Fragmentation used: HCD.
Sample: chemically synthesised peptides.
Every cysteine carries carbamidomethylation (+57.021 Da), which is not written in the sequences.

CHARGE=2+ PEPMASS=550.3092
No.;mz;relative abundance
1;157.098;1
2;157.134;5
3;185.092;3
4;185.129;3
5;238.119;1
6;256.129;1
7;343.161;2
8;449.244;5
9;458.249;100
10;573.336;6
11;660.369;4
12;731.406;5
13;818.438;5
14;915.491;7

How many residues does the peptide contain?
The peptide has 11 residues.

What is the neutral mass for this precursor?
Evaluating 2 × (m/z − 1.00728) gives 1098.604 Da.

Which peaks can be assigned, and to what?
573.336 is y5+, 660.369 is y6+, 731.406 is y7+, 818.438 is y8+, 915.491 is y9+, 458.249 is y9++, 185.129 is b2+, 449.244 is y9-H2O++, 157.134 is a2+, 157.098 is int(PS-CO), 185.092 is int(PS), 238.119 is int(PSA-H2O), 256.129 is int(PSA), 343.161 is int(PSAS)

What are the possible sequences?
  ALPSASPTSIR (firm, 99%)

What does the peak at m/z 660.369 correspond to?
m/z 660.369 corresponds to y6+, i.e. the last 6 residues (SPTSIR), charge 1+.

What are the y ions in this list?
y5, y6, y7, y8 and y9.

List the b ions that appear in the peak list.
b2.

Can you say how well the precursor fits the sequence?
We calculate m/z 550.3089, so the error is +0.5 ppm.